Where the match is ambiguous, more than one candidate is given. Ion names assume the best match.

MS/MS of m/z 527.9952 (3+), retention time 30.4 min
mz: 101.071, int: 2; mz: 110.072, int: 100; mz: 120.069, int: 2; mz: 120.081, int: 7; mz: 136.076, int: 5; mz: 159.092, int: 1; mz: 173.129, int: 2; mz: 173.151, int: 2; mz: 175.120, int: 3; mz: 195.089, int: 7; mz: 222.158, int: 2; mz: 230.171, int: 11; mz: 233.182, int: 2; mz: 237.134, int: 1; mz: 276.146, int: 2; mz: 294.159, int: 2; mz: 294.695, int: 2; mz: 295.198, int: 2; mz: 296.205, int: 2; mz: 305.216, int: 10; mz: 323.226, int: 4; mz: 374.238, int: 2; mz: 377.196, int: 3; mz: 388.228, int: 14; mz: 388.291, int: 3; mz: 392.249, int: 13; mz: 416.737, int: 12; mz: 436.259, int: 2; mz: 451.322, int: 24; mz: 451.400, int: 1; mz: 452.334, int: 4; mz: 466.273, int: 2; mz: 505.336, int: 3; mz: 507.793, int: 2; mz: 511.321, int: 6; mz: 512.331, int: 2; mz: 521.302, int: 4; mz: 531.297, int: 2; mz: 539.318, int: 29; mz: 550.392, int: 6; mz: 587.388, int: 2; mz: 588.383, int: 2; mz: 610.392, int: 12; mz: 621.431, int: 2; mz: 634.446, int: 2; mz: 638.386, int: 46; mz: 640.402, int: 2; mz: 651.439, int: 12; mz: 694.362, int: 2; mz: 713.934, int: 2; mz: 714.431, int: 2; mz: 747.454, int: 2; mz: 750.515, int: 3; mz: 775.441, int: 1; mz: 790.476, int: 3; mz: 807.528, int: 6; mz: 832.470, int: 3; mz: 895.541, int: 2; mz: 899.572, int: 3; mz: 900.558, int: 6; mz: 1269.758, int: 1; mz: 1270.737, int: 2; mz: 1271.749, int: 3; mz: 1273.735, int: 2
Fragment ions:
451.322 → y1 +K(+304.21)
550.392 → y2 +V
651.439 → y3 +T
750.515 → y4 +V
807.528 → y5 +G
392.249 → b1 +(+304.21)-S
539.318 → b2 +F
638.386 → b3 +V
775.441 → b4 +H
388.228 → b4++
832.470 → b5 +G
416.737 → b5++
466.273 → b6++ +V
521.302 → b2-H2O
507.793 → b7-H2O++
511.321 → a2
610.392 → a3
747.454 → a4
195.089 → HG internal
237.134 → VH internal
294.159 → VHG internal
110.072 → imm(H)
120.081 → imm(F)
305.216 → cleaved tag
Match: (+304.21)-SFVHGVTVK(+304.21) (99%)
Mods: a TMTpro tag on the N-terminus and a TMTpro tag on K9
Monoisotopic mass: 1580.9536 Da
Matched intensity: 76%
Backbone bonds with an ion: 8 of 8
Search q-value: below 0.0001
Neutral mass: 1580.964 Da

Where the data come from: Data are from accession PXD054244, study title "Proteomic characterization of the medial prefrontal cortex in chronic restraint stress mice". The sample material stems from Mus musculus. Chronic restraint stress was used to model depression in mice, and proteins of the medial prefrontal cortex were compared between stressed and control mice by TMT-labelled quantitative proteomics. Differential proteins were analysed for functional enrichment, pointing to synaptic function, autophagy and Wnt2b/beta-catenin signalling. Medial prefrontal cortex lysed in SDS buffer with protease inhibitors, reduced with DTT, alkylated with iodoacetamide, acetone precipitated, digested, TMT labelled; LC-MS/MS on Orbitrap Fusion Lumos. Conditions of this sample: material: medial prefrontal cortex. Protease for the digest: trypsin. Spectrometer: Orbitrap Fusion Lumos.